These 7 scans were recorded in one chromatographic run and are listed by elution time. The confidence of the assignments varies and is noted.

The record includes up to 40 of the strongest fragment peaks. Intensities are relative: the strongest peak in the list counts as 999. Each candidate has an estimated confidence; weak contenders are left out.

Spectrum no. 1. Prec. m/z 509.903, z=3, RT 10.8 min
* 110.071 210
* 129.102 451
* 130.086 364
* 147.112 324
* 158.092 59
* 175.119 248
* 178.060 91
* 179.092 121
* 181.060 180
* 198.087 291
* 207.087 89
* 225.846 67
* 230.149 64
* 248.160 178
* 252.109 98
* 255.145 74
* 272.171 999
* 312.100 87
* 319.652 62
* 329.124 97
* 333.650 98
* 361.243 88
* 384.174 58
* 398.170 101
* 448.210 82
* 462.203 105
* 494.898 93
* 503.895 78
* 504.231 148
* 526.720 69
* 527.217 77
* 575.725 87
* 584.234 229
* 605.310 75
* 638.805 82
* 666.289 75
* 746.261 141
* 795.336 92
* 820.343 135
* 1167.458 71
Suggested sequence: GH[Carbamidomethyl]REEEQEDLTK - unlikely; [Carbamidomethyl]-GHREEEQEDLTK - unlikely
Localization is not certain.
What each peak is for the first candidate: {"y1-H2O": 129.102, "y1-NH3": 130.086, "y1": 147.112, "b9 2+": 584.234, "imm H": 110.071, "y2": 248.160, "prec-NH3 3+": 504.231, "b7 2+": 462.203, "b6 2+": 398.170, "b5 2+": 333.650, "b2": 252.109, "b6": 795.336, "y3": 361.243, "b9-NH3 2+": 575.725, "y10 2+": 638.805, "prec-H2O 3+": 503.895, "b8 2+ isotope": 527.217, "y5": 605.310, "b5": 666.289, "b9": 1167.458, "b8 2+": 526.720, "y2-H2O": 230.149}

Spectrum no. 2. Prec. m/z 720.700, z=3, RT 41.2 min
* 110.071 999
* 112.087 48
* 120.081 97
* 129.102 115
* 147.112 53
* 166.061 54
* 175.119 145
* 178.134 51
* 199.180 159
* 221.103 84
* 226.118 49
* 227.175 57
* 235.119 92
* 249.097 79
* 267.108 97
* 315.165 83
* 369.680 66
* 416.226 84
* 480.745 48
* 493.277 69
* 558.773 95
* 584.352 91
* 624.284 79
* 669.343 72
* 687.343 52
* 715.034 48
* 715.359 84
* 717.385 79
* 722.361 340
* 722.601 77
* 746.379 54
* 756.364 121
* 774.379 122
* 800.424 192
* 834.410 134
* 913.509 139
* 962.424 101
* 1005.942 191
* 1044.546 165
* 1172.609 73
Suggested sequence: LIEHPSSSHQMLSEIRPQA - probable
Monoisotopic mass: 2159.0793 Da | Explained intensity: 55% | Bond coverage: 8 of 18
What each peak is: {"imm H": 110.071, "y7": 800.424, "y9": 1044.546, "a2": 199.180, "y8": 913.509, "y15 2+": 834.410, "internal EH": 267.108, "b10 2+": 558.773, "internal HP": 235.119, "y5": 584.352, "y3": 315.165, "internal EH-H2O": 249.097, "y10": 1172.609, "b4": 493.277, "b2": 227.175, "b7-H2O": 746.379, "internal PQ": 226.118, "imm R-NH3": 112.087}

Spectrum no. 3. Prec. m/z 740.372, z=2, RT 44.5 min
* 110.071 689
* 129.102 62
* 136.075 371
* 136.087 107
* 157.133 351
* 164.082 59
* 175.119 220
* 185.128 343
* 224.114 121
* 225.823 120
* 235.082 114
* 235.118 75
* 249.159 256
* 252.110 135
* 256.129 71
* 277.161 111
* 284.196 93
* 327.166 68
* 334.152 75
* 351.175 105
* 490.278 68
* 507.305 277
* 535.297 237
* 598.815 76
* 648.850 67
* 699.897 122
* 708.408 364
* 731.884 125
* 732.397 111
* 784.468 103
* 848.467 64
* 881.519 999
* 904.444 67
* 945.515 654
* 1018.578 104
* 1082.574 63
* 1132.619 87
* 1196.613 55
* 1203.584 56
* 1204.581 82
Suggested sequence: YIEGLS[Dehydrated]AESNSISK - unlikely; YIEGLSAES[Dehydrated]NSISK - unlikely; YIEGLSAESNS[Dehydrated]ISK - unlikely; YIEGLSAESNSIS[Dehydrated]K - unlikely
Localization is not certain.
What each peak is for the first candidate: {"imm Y": 136.075, "a2": 249.159, "y12 isotope": 1204.581, "y9": 904.444, "y1-H2O": 129.102, "y12": 1203.584}

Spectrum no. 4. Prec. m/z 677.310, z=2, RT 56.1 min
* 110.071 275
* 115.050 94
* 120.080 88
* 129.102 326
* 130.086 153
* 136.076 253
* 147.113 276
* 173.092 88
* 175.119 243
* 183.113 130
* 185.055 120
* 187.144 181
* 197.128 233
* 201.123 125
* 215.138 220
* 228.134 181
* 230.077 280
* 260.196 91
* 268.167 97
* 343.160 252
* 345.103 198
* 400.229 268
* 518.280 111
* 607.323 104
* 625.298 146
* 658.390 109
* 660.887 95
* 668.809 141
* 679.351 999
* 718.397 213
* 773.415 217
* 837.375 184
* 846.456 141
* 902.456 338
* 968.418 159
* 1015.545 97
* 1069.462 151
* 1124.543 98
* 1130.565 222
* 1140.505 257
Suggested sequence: NN[Deamidated]DYQSIEELK - possible; N[Deamidated]NDYQSIEELK - unlikely
Localization is not certain.
What each peak is for the first candidate: {"y1-H2O": 129.102, "b2": 230.077, "y1": 147.113, "imm Y": 136.076, "y6": 718.397, "b3": 345.103, "y1-NH3": 130.086, "y7": 846.456, "y4": 518.280, "y9": 1124.543, "y2": 260.196}

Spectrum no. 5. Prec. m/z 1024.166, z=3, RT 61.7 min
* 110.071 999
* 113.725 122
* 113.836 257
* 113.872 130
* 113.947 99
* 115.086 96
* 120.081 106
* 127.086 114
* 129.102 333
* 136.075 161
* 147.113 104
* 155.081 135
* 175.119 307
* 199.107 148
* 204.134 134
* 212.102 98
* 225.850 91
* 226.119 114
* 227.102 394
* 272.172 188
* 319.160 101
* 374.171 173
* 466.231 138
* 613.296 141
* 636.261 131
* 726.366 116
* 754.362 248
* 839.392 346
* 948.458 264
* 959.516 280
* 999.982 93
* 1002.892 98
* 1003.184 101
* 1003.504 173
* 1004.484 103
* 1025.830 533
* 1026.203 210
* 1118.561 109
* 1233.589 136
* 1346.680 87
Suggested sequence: RN[Ammonia-loss]SQWVPTLPNSSHHLDAVPC[Carbamidomethyl]STTINR - unlikely; RNSQ[Ammonia-loss]WVPTLPNSSHHLDAVPC[Carbamidomethyl]STTINR - unlikely
Localization is not certain.
What each peak is for the first candidate: {"imm H": 110.071, "y1": 175.119, "y8": 948.458, "b6": 754.362, "y11": 1233.589, "a6": 726.366, "y10": 1118.561, "y12": 1346.680}

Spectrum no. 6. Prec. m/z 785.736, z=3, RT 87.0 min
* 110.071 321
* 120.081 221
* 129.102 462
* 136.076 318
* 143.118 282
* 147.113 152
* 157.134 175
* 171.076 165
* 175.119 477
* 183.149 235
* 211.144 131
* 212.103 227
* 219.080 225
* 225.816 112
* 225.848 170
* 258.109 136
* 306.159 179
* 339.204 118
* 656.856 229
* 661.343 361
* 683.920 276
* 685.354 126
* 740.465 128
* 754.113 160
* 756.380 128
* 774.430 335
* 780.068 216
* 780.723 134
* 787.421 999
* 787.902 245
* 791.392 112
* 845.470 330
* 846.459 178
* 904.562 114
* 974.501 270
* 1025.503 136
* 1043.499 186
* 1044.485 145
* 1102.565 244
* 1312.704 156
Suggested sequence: AKQEEVEQTPLQEALNQLMR - probable
Monoisotopic mass: 2354.1900 Da | Explained intensity: 36% | Bond coverage: 9 of 19
What each peak is: {"y1": 175.119, "y5": 661.343, "y6": 774.430, "y7": 845.470, "y8": 974.501, "y9": 1102.565, "y11 2+": 656.856, "prec-NH3 3+": 780.068, "b9": 1043.499, "y2": 306.159, "y11": 1312.704, "b6": 685.354, "internal PLQ": 339.204, "b14 2+": 791.392}

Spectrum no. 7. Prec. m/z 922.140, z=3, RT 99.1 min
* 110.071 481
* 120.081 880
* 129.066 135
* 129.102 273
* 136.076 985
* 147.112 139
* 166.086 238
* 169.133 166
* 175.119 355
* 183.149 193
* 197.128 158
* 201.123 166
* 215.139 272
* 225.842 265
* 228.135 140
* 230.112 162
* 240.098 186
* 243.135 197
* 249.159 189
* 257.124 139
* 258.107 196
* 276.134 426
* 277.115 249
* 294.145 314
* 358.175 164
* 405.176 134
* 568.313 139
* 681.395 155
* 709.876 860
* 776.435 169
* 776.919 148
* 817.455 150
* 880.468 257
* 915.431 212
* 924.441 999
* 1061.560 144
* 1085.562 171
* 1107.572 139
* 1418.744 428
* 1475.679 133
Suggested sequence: ELFQEMNIELVPPYMIASK[Carbamidomethyl]EAVR - unlikely; ELFQEMNIELVPPYMIASKE[Carbamidomethyl]AVR - unlikely
Localization is not certain.
What each peak is for the first candidate: {"imm Y": 136.076, "imm F": 120.081, "y12 2+": 709.876, "y12": 1418.744, "internal FQ": 276.134, "y1": 175.119, "a2": 215.139, "y15 2+": 880.468, "b2": 243.135, "internal QE": 258.107, "internal QE-H2O": 240.098, "internal VP-CO": 169.133, "internal PPY": 358.175, "internal QE-CO": 230.112, "internal VP": 197.128, "y7": 817.455, "y9": 1061.560, "internal NI": 228.135, "internal FQE": 405.176}

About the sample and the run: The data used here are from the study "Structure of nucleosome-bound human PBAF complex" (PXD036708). Species: Homo sapiens. Experimental condition: strain: Expi293F; material: purified recombinant PBAF complex bound to acetylated nucleosome; treatment: DSS cross-linking with ADP-BeF3. The proteins had been digested by trypsin. How were the spectra acquired? On Q Exactive, using HCD.